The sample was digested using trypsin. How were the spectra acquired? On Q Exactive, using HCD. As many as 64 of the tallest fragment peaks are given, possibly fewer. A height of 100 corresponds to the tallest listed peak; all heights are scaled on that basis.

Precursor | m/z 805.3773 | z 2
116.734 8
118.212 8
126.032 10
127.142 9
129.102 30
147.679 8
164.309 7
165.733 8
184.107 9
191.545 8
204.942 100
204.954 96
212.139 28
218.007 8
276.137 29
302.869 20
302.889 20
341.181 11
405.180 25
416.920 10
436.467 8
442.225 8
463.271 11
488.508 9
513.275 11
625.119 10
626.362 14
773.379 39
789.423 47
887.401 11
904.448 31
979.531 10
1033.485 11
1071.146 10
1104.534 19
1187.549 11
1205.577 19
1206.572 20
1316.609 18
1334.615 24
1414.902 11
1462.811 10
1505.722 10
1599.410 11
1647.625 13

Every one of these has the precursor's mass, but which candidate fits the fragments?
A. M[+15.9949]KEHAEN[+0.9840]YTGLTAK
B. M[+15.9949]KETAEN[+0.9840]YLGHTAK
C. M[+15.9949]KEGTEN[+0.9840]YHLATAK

Select B (M[+15.9949]KETAEN[+0.9840]YLGHTAK).

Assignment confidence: 0.99
Fragment matches: 789.423: y7; 773.379: precursor-CH4SO^2; 904.448: y8; 129.102: y1-H2O; 276.137: b2; 212.139: b2-CH4SO; 405.180: b3; 1334.615: y12; 1206.572: y11 13C; 1205.577: y11; 1104.534: y10; 1316.609: y12-H2O; 626.362: y6; 341.181: b3-CH4SO; 513.275: y5; 1033.485: y9; 442.225: b4-CH4SO